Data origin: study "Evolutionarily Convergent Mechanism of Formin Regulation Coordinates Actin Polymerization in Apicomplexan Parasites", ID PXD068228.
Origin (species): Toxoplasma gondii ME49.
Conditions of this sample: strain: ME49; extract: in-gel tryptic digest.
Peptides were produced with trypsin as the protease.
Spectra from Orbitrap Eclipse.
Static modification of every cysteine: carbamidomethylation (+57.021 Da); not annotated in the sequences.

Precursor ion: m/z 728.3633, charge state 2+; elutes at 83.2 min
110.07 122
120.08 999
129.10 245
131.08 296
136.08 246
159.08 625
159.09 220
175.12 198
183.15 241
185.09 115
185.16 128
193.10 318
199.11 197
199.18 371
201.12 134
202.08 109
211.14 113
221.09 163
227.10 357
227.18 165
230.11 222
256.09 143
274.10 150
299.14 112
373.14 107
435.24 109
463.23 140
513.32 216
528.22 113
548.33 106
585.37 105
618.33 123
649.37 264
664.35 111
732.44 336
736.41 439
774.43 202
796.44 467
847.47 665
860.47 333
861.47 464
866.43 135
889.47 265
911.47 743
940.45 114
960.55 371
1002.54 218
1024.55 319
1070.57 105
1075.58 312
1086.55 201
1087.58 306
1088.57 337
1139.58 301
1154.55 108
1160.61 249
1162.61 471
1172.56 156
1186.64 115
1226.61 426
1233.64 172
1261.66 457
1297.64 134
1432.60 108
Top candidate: SAASDLDFTLLM[Oxidation]R
Reliability: 99%
Modifications: oxidation on M12 | Molecular formula: C62H102N16O22S | Calculated mass: 1454.7075 Da | Residues the ladder does not order: S1-A2, L11-M12
Fragment matches: 120.08 is F immonium, 131.08 is a2, 159.08 is b2, 175.12 is y1, 230.11 is b3, 256.09 is int ASD-H2O, 274.10 is int ASD, 299.14 is b4-H2O, 435.24 is y3, 548.33 is y4, 585.37 is y5-CH4SO, 649.37 is y5, 732.44 is y6-CH4SO, 796.44 is y6, 847.47 is y7-CH4SO, 911.47 is y7, 960.55 is y8-CH4SO, 1024.55 is y8, 1075.58 is y9-CH4SO, 1139.58 is y9, 1162.61 is y10-CH4SO, 1226.61 is y10, 1233.64 is y11-CH4SO, 1297.64 is y11